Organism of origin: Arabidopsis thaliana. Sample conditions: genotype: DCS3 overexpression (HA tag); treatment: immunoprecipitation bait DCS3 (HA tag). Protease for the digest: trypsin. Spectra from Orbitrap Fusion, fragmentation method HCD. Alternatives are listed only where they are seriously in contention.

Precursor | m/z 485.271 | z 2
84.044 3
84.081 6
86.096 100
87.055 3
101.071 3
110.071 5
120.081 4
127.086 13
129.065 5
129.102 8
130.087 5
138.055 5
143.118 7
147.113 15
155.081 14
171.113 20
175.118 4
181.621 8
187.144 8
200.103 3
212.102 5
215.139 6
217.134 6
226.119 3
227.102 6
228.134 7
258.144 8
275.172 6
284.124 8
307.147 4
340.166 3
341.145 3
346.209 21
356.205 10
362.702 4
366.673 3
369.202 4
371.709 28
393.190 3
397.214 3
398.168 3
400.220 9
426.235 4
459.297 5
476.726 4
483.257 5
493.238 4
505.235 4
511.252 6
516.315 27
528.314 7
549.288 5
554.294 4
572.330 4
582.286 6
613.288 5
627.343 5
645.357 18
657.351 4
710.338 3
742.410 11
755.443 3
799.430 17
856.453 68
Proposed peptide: IGGPEGIAQK, confident
Calculated monoisotopic mass: 968.5291 Da | Bonds covered: 9 of 9 | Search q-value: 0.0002 | Order not shown by the fragments: none
Peak labels: 84.044 imm E-H2O | 84.081 imm K-NH3 | 86.096 imm L/I | 101.071 imm Q | 127.086 GP-CO internal | 129.102 y1-H2O | 130.087 y1-NH3 | 143.118 a2 | 147.113 y1 | 155.081 GP internal | 171.113 b2 | 200.103 AQ internal | 212.102 GGP internal | 227.102 PE internal | 228.134 b3 | 258.144 y2-NH3 | 275.172 y2 | 284.124 GPE internal | 341.145 GGPE internal | 346.209 y3 | 362.702 y7-H2O++ | 371.709 y7++ | 400.220 y8++ | 459.297 y4 | 483.257 a6 | 493.238 b6-H2O | 511.252 b6 | 516.315 y5 | 627.343 y6-H2O | 645.357 y6 | 742.410 y7 | 799.430 y8 | 856.453 y9